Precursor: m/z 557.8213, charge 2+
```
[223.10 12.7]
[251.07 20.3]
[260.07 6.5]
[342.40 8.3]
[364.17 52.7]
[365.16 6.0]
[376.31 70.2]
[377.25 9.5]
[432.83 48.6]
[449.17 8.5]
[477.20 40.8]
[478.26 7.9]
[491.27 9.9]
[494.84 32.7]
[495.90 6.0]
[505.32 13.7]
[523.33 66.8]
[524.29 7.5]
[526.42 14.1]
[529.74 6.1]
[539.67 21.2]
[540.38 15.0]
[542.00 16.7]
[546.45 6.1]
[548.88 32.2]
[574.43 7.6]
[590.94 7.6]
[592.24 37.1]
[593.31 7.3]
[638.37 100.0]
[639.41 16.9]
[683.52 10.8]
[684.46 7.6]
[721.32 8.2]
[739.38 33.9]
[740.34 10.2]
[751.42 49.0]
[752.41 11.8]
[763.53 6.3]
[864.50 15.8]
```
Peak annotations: [(223.10, "a2+"), (251.07, "b2+"), (364.17, "b3+"), (365.16, "b3+ isotope"), (376.31, "y1+"), (377.25, "y1+ isotope"), (432.83, "y5++"), (477.20, "b4+"), (478.26, "b4+ isotope"), (505.32, "y2-H2O+"), (523.33, "y2+"), (524.29, "y2+ isotope"), (548.88, "p-H2O++"), (592.24, "b5+"), (593.31, "b5+ isotope"), (638.37, "y3+"), (639.41, "y3+ isotope"), (721.32, "b6-H2O+"), (739.38, "b6+"), (740.34, "b6+ isotope"), (751.42, "y4+"), (752.41, "y4+ isotope"), (864.50, "y5+")]
Interpretation: SYLLDFK(+229.16) [firm, 99%]
Modified residues: a TMT 6/10/11-plex tag on K7; Calculated mass: 1113.6273 Da; Error: +0.7 ppm; Share of listed intensity explained: 78%; Backbone bonds with an ion: 5 of 6; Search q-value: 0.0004; Protein match: 5'-AMP-activated protein kinase catalytic subunit alpha-2 (PRKAA2, P54646); Residues: 464-470; Organism: Homo sapiens

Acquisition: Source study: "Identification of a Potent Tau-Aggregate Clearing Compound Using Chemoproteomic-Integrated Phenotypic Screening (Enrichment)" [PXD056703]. Derived from Homo sapiens. Experimental condition: strain: SH-SY5Y; material: cell lysate; extract: streptavidin enrichment of probe-labelled proteins. Proteins were cut into peptides with trypsin. Data were collected with CID fragmentation on Orbitrap Fusion Lumos. MS2 resolution: low (0.5 m/z tolerance).